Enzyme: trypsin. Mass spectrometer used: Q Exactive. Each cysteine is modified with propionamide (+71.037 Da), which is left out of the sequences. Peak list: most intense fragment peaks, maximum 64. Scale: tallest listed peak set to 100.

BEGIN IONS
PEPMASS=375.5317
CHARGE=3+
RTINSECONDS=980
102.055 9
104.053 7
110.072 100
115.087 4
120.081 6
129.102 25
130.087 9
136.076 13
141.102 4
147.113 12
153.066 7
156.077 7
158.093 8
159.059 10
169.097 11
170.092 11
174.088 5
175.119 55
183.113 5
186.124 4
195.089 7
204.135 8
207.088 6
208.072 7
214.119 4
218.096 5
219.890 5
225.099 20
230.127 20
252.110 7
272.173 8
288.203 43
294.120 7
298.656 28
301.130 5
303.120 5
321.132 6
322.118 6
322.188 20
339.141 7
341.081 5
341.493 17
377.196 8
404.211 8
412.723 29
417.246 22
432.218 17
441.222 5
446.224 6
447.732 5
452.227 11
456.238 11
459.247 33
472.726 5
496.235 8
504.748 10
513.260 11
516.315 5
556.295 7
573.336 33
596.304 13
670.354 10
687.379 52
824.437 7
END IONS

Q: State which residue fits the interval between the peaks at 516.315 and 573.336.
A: Observed difference: 57.021. Matching residue: glycine (G). Residue mass: 57.021.

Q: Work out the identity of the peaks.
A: 175.12 y1 +R; 288.20 y2 +L; 417.25 y3 +E; 516.32 y4 +V; 573.34 y5 +G; 687.38 y6 +N; 824.44 y7 +H; 412.72 y7++; 456.24 y8++ +S; 513.26 y9++ +N; 214.12 b2 +VN; 158.09 y1-NH3; 670.35 y6-NH3; 404.21 y7-NH3++; 504.75 y9-NH3++; 186.12 a2; 207.09 internal SH-H2O; 225.10 internal SH; 252.11 internal HN; 321.13 internal NSH-H2O; 339.14 internal NSH; 102.06 E immonium; 110.07 H immonium

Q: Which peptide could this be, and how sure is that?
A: VNSHNGVELR
Reliability: confident, 99%

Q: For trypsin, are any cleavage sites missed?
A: Count: 0.

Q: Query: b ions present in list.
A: b2.

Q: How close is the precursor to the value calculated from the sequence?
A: The mass error is -0.1 ppm, as the calculated m/z is 375.5317.